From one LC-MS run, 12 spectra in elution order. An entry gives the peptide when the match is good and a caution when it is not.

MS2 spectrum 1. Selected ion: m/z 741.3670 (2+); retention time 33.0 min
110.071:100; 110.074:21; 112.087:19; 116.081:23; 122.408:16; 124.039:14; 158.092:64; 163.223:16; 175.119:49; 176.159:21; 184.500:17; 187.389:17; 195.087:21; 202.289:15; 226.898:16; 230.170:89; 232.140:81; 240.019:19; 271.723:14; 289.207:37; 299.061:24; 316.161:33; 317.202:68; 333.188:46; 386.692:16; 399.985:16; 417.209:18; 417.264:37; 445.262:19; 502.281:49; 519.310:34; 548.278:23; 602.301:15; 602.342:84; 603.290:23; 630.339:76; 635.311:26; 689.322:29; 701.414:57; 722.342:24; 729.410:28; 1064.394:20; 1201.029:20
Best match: unknown

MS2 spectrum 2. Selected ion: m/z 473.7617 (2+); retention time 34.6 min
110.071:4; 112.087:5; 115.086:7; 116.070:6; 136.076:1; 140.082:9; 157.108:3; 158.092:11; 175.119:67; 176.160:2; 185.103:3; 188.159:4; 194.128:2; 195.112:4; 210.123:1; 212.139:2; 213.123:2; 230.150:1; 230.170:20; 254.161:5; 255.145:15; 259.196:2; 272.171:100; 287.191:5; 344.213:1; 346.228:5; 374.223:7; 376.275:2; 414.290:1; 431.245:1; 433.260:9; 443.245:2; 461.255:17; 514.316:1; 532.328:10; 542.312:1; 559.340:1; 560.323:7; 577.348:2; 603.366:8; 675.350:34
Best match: (tmt)-GSSVDPR (0.85)
Precursor error: +0.6 ppm
What each peak is:
110.071:4 (unknown); 112.087:5 (immonium R-NH3); 115.086:7 (unknown); 116.070:6 (unknown); 136.076:1 (unknown); 140.082:9 (unknown); 157.108:3 (y1-H2O+); 158.092:11 (y1-NH3+); 175.119:67 (y1+); 176.160:2 (unknown); 185.103:3 (unknown); 188.159:4 (unknown); 194.128:2 (unknown); 195.112:4 (unknown); 210.123:1 (unknown); 212.139:2 (unknown); 213.123:2 (unknown); 230.150:1 (unknown); 230.170:20 (intact tag); 254.161:5 (y2-H2O+); 255.145:15 (y2-NH3+); 259.196:2 (a1+); 272.171:100 (y2+); 287.191:5 (b1+); 344.213:1 (unknown); 346.228:5 (a2+); 374.223:7 (b2+); 376.275:2 (unknown); 414.290:1 (unknown); 431.245:1 (unknown); 433.260:9 (a3+); 443.245:2 (b3-H2O+); 461.255:17 (b3+); 514.316:1 (unknown); 532.328:10 (a4+); 542.312:1 (b4-H2O+); 559.340:1 (unknown); 560.323:7 (b4+); 577.348:2 (unknown); 603.366:8 (unknown); 675.350:34 (b5+)

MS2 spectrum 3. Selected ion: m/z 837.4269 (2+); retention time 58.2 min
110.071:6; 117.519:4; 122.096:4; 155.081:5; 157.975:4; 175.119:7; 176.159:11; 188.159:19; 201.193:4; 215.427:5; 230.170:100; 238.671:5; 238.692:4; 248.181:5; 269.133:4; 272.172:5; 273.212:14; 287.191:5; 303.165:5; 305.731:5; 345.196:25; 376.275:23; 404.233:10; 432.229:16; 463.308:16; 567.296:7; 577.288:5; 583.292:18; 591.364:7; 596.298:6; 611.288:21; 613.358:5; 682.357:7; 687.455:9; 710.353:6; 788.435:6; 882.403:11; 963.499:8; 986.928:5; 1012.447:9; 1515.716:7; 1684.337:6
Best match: unidentified

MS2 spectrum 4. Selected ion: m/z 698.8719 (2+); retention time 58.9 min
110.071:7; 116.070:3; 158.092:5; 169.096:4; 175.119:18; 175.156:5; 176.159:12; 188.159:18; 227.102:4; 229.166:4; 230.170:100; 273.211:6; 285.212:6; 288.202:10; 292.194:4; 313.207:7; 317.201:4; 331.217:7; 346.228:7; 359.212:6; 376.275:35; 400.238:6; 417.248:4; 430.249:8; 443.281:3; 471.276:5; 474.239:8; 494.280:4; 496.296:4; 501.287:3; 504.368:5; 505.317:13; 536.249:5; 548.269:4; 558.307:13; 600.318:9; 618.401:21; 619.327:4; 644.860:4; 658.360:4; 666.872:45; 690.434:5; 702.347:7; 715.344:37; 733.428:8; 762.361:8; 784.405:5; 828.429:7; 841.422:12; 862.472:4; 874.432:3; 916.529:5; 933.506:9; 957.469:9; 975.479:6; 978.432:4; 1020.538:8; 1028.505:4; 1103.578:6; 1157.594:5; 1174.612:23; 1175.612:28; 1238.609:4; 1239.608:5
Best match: (tmt)-M(ox)SAEDIEK(tmt) (0.95)
Precursor error: -2.1 ppm
What each peak is:
110.071:7 (unknown); 116.070:3 (unknown); 158.092:5 (unknown); 169.096:4 (unknown); 175.119:18 (unknown); 175.156:5 (unknown); 176.159:12 (unknown); 188.159:18 (unknown); 227.102:4 (unknown); 229.166:4 (unknown); 230.170:100 (intact tag); 273.211:6 (unknown); 285.212:6 (unknown); 288.202:10 (unknown); 292.194:4 (unknown); 313.207:7 (unknown); 317.201:4 (unknown); 331.217:7 (unknown); 346.228:7 (unknown); 359.212:6 (unknown); 376.275:35 (y1+); 400.238:6 (b2-CH4SO+); 417.248:4 (unknown); 430.249:8 (unknown); 443.281:3 (unknown); 471.276:5 (b3-CH4SO+); 474.239:8 (unknown); 494.280:4 (unknown); 496.296:4 (unknown); 501.287:3 (unknown); 504.368:5 (unknown); 505.317:13 (y2+); 536.249:5 (unknown); 548.269:4 (unknown); 558.307:13 (unknown); 600.318:9 (b4-CH4SO+); 618.401:21 (y3+); 619.327:4 (unknown); 644.860:4 (unknown); 658.360:4 (unknown); 666.872:45 (precursor-CH4SO++); 690.434:5 (unknown); 702.347:7 (unknown); 715.344:37 (b5-CH4SO+); 733.428:8 (y4+); 762.361:8 (unknown); 784.405:5 (unknown); 828.429:7 (b6-CH4SO+); 841.422:12 (unknown); 862.472:4 (y5+); 874.432:3 (unknown); 916.529:5 (unknown); 933.506:9 (y6+); 957.469:9 (b7-CH4SO+); 975.479:6 (unknown); 978.432:4 (unknown); 1020.538:8 (y7+); 1028.505:4 (unknown); 1103.578:6 (unknown); 1157.594:5 (unknown); 1174.612:23 (unknown); 1175.612:28 (unknown); 1238.609:4 (unknown); 1239.608:5 (unknown)

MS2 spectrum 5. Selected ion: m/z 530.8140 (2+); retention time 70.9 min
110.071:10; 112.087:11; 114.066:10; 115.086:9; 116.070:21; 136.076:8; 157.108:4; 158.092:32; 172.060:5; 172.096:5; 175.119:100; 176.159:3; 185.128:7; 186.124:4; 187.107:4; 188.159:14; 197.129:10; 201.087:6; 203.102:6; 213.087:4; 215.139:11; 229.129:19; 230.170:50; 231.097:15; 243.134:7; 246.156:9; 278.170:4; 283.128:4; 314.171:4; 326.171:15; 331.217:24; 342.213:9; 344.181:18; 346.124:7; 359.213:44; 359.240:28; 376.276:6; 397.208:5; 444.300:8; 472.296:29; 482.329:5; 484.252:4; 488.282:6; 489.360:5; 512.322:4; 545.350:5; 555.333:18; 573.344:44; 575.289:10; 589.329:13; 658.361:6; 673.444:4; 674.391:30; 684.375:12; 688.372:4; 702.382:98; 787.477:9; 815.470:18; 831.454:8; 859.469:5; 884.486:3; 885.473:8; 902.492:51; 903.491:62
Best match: (tmt)-ELTELAR (0.90)
Precursor error: +0.7 ppm
What each peak is:
110.071:10 (unknown); 112.087:11 (immonium R-NH3); 114.066:10 (unknown); 115.086:9 (unknown); 116.070:21 (unknown); 136.076:8 (unknown); 157.108:4 (y1-H2O+); 158.092:32 (y1-NH3+); 172.060:5 (unknown); 172.096:5 (unknown); 175.119:100 (y1+); 176.159:3 (unknown); 185.128:7 (LA internal); 186.124:4 (unknown); 187.107:4 (unknown); 188.159:14 (unknown); 197.129:10 (LT-H2O internal); 201.087:6 (unknown); 203.102:6 (TE-CO internal); 213.087:4 (TE-H2O internal); 215.139:11 (LT internal); 229.129:19 (y2-NH3+); 230.170:50 (intact tag); 231.097:15 (TE internal); 243.134:7 (EL internal); 246.156:9 (y2+); 278.170:4 (unknown); 283.128:4 (unknown); 314.171:4 (ELA internal); 326.171:15 (LTE-H2O internal); 331.217:24 (a1+); 342.213:9 (y3-NH3+); 344.181:18 (LTE internal); 346.124:7 (unknown); 359.213:44 (b1+); 359.240:28 (y3+); 376.276:6 (unknown); 397.208:5 (unknown); 444.300:8 (a2+); 472.296:29 (b2+); 482.329:5 (unknown); 484.252:4 (unknown); 488.282:6 (y4+); 489.360:5 (unknown); 512.322:4 (unknown); 545.350:5 (a3+); 555.333:18 (b3-H2O+); 573.344:44 (b3+); 575.289:10 (unknown); 589.329:13 (y5+); 658.361:6 (unknown); 673.444:4 (unknown); 674.391:30 (a4+); 684.375:12 (b4-H2O+); 688.372:4 (unknown); 702.382:98 (b4+); 787.477:9 (a5+); 815.470:18 (b5+); 831.454:8 (unknown); 859.469:5 (unknown); 884.486:3 (unknown); 885.473:8 (unknown); 902.492:51 (unknown); 903.491:62 (unknown)

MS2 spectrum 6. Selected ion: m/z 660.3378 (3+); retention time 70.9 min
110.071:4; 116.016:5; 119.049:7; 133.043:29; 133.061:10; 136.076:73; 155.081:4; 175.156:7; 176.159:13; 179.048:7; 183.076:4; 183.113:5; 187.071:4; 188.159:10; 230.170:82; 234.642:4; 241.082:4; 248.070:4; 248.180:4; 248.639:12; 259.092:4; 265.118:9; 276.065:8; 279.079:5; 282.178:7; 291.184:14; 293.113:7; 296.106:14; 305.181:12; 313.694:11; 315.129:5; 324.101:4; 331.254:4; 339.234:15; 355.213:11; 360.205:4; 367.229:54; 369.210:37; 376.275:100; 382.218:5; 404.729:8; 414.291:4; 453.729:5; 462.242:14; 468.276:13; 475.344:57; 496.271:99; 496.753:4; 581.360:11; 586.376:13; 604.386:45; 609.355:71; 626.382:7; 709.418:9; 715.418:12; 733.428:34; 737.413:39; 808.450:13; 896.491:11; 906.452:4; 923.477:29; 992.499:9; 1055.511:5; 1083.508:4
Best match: no confident match

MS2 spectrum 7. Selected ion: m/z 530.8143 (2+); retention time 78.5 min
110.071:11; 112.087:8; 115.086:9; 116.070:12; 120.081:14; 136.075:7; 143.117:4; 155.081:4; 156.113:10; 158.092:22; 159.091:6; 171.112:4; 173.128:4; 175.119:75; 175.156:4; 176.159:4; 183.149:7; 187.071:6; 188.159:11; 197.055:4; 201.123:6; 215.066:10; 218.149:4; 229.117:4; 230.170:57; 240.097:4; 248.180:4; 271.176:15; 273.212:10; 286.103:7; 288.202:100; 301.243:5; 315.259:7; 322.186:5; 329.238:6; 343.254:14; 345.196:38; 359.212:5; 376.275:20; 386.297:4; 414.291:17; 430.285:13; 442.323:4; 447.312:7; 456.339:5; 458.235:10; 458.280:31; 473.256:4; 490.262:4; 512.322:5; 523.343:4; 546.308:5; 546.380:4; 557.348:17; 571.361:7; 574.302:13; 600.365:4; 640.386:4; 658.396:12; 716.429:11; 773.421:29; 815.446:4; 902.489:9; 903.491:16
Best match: (tmt)-DLVTDLR (0.40); alternatively (tmt)-DLLSDLR (0.40)
What each peak is, assuming the first:
110.071:11 (unknown); 112.087:8 (immonium R-NH3); 115.086:9 (unknown); 116.070:12 (unknown); 120.081:14 (unknown); 136.075:7 (unknown); 143.117:4 (unknown); 155.081:4 (unknown); 156.113:10 (unknown); 158.092:22 (y1-NH3+); 159.091:6 (unknown); 171.112:4 (unknown); 173.128:4 (VT-CO internal); 175.119:75 (y1+); 175.156:4 (unknown); 176.159:4 (unknown); 183.149:7 (unknown); 187.071:6 (unknown); 188.159:11 (unknown); 197.055:4 (unknown); 201.123:6 (VT internal); 215.066:10 (unknown); 218.149:4 (unknown); 229.117:4 (DL internal); 230.170:57 (intact tag); 240.097:4 (unknown); 248.180:4 (unknown); 271.176:15 (y2-NH3+); 273.212:10 (unknown); 286.103:7 (unknown); 288.202:100 (y2+); 301.243:5 (unknown); 315.259:7 (unknown); 322.186:5 (unknown); 329.238:6 (unknown); 343.254:14 (unknown); 345.196:38 (b1+); 359.212:5 (unknown); 376.275:20 (unknown); 386.297:4 (unknown); 414.291:17 (unknown); 430.285:13 (a2+); 442.323:4 (unknown); 447.312:7 (unknown); 456.339:5 (unknown); 458.235:10 (unknown); 458.280:31 (b2+); 473.256:4 (unknown); 490.262:4 (unknown); 512.322:5 (unknown); 523.343:4 (unknown); 546.308:5 (unknown); 546.380:4 (unknown); 557.348:17 (b3+); 571.361:7 (unknown); 574.302:13 (unknown); 600.365:4 (unknown); 640.386:4 (b4-H2O+); 658.396:12 (b4+); 716.429:11 (y6+); 773.421:29 (b5+); 815.446:4 (unknown); 902.489:9 (unknown); 903.491:16 (unknown)

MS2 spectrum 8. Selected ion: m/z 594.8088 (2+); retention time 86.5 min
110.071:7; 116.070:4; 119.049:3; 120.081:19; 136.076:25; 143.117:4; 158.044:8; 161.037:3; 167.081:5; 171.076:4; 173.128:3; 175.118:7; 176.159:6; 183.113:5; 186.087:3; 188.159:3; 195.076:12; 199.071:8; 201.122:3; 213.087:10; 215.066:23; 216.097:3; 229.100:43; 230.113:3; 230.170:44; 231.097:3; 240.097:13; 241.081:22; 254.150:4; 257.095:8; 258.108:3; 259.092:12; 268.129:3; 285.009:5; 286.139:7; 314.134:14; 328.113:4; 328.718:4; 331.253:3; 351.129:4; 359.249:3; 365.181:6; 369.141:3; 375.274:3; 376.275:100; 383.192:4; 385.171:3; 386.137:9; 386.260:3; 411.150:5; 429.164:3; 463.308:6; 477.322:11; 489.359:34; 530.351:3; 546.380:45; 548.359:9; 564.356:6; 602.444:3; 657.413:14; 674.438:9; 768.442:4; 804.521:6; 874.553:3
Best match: no reliable match

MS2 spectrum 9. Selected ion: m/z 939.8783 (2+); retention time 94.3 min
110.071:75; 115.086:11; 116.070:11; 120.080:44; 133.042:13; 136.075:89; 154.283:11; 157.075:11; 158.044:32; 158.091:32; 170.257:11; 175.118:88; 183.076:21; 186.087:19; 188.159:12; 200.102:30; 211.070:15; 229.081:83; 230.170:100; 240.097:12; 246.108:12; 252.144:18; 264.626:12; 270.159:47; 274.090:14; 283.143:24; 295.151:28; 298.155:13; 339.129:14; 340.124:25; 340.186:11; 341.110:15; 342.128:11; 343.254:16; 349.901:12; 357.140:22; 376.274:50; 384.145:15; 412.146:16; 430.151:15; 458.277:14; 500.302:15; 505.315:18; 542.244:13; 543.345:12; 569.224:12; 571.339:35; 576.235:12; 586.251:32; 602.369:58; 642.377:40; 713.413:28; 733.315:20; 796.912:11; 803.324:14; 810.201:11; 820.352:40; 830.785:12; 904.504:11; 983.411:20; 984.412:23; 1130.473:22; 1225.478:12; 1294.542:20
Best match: unidentified

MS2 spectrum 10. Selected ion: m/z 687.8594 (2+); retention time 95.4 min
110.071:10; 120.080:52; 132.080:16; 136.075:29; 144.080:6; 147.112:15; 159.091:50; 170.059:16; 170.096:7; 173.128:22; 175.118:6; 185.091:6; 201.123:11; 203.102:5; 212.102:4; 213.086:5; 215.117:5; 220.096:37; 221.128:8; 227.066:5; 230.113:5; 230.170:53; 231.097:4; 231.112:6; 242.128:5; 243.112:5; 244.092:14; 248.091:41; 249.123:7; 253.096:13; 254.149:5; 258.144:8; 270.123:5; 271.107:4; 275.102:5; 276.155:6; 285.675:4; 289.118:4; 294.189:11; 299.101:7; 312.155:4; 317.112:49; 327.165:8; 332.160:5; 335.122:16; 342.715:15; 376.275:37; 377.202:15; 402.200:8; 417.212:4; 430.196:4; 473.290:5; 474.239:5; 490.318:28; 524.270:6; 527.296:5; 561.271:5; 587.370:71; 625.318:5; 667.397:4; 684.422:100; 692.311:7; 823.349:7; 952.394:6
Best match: no confident match

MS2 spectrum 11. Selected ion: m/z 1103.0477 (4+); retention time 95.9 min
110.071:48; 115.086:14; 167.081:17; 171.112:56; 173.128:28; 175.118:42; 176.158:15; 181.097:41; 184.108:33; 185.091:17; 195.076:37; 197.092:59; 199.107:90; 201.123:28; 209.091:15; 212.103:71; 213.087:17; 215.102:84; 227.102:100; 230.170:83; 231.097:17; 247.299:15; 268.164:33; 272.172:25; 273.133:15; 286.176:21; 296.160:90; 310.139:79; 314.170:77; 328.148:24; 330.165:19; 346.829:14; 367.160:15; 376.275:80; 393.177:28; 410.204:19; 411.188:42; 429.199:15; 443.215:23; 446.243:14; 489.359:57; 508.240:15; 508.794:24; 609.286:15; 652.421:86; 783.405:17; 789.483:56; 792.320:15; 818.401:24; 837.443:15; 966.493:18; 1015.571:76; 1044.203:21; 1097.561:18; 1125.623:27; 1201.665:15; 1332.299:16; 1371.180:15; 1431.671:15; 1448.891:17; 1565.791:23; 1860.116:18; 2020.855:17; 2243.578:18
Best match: not identified

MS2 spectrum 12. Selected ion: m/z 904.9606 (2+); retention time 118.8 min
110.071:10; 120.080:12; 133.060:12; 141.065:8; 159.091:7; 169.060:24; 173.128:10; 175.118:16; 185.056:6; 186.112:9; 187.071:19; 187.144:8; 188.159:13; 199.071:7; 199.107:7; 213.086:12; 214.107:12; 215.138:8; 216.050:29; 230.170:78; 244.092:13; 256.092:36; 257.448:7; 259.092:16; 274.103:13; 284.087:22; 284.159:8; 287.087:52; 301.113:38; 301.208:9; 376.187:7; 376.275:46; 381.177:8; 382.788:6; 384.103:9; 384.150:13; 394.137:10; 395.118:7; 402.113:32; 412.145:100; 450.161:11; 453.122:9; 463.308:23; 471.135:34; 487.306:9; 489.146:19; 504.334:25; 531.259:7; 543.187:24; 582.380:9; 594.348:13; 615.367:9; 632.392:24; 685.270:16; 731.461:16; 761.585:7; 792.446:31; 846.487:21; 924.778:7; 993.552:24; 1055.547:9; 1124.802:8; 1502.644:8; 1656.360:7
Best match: none found

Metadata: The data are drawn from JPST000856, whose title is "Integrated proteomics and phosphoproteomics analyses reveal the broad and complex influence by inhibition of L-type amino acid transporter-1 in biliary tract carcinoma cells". The sample originates from Homo sapiens. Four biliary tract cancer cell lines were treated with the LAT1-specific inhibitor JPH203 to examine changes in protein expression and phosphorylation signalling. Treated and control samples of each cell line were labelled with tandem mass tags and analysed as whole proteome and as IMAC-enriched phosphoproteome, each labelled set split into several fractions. Sample details: strain: KKU-100; material: biliary tract cancer cells; extract: whole proteome. The sample was digested using trypsin. MS instrument: Q Exactive.